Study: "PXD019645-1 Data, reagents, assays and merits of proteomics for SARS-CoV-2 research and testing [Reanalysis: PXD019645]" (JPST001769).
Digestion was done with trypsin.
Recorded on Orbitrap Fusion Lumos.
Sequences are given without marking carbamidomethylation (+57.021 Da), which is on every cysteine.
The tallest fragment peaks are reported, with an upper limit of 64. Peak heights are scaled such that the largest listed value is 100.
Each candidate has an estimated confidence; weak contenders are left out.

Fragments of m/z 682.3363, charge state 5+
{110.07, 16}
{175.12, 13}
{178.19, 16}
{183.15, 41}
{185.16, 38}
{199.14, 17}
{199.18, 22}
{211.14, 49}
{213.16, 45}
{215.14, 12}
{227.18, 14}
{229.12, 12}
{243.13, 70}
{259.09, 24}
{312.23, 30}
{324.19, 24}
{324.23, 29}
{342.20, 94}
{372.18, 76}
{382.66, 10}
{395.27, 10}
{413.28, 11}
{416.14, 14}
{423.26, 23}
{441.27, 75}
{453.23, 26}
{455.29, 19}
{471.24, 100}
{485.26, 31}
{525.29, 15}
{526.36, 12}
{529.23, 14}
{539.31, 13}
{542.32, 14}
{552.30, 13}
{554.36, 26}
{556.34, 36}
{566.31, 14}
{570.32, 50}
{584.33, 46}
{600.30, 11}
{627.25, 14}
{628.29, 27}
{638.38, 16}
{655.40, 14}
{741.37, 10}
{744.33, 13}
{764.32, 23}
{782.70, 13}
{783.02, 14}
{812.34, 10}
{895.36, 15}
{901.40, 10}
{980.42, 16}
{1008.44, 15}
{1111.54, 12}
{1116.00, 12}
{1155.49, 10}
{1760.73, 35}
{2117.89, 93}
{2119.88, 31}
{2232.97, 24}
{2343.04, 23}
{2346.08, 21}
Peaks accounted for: 175.12 = y1 | 627.25 = y4 | 764.32 = y5 | 382.66 = y5++ | 895.36 = y6 | 1008.44 = y7 | 1155.49 = y8 | 812.34 = y12++ | 1760.73 = y13 | 980.42 = y15++ | 2117.89 = y17 | 1116.00 = y18++ | 744.33 = y18+++ | 213.16 = b2 | 628.29 = b6 | 741.37 = b7 | 185.16 = a2 | 600.30 = a6 | 324.23 = internal LLP | 342.20 = internal DLL | 416.14 = internal DGQD | 110.07 = imm H
What it could be: {"VIDGQDLLPLLLGTAQHSDHEFLMHYCER": "confident"}
Modified residues: only the fixed ones
Molecular formula: C150H231N41O46S2
Mass error: +0.4 ppm
Bonds covered: 14 of 28